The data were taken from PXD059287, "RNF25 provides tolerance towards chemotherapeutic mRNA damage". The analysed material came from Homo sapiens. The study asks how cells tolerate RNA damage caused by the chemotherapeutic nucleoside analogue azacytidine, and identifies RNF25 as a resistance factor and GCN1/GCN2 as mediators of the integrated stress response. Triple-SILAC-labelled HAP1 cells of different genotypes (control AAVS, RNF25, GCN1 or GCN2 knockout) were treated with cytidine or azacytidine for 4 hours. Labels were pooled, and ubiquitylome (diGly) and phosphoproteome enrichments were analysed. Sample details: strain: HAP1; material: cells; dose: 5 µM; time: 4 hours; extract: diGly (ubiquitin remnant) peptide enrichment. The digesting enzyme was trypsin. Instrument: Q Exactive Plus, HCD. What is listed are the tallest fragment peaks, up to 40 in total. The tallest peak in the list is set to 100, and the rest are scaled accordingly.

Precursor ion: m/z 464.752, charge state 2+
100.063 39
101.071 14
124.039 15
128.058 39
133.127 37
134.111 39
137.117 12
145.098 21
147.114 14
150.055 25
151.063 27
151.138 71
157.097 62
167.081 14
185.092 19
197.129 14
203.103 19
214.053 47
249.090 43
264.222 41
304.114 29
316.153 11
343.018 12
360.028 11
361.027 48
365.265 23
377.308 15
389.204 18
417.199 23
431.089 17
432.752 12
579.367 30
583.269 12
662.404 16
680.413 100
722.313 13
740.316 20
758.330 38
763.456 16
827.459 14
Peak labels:
151.14	y1 +K(+4.03)
264.22	y2 +L
377.31	y3 +I
579.37	y5 +SD
680.41	y6 +T
249.09	b2 +TM(+15.99)
133.13	y1-H2O
134.11	y1-NH3
662.40	y6-H2O
763.46	y7-CH4SO
185.09	b2-CH4SO
432.75	p-CH4SO 2+
304.11	internal TSD
316.15	internal SDI
417.20	internal TSDI
First choice: TM(+15.99)TSDILK(+4.03)
Posterior probability: 99%
Lower-ranked matches: nothing close
Elemental formula: C38H65[2H]4N9O15S
Theoretical neutral mass: 927.4885 Da
Backbone bonds with an ion: 5 of 7
Source protein: Mitotic spindle assembly checkpoint protein MAD2B (MAD2L2, Q9UI95)
Measured neutral mass: 927.489 Da
Residues the ladder does not order: T1-M2, S4-D5